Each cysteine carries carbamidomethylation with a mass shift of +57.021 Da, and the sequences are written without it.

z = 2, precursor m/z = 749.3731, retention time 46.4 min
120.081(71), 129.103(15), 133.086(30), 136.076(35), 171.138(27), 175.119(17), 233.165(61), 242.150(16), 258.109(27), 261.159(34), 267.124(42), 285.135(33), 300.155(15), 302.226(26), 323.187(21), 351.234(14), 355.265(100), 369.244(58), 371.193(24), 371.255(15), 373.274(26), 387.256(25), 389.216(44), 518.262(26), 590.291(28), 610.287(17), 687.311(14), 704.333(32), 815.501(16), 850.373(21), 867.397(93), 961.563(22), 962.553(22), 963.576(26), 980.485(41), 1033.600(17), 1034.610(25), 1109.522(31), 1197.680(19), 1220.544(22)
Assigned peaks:
m/z 590.291: y5
m/z 704.333: y6
m/z 867.397: y7
m/z 980.485: y8
m/z 261.159: b2
m/z 389.216: b3
m/z 518.262: b4
m/z 1109.522: b9
m/z 129.103: y1-18
m/z 687.311: y6-17
m/z 850.373: y7-17
m/z 1220.544: y10-17
m/z 610.287: y10-18^2
m/z 233.165: a2
m/z 242.150: int LQ
m/z 258.109: int QE
m/z 371.193: int LQE
m/z 120.081: immonium F
m/z 136.076: immonium Y
Call: FLQEIYNSNNQK
Assignment confidence: 99%
PTMs: none | Formula: C66H100N18O22 | Monoisotopic mass: 1496.7260 Da | Mass error: +3.8 ppm | Bond coverage: 7 of 11

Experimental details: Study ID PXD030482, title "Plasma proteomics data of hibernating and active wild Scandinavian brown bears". organism=Ursus arctos arctos. The sample: material: blood plasma (EDTA); extract: 50K MWCO filter permeate. The proteins underwent trypsin digestion. Precursors were fragmented using HCD; instrument: Q Exactive HF.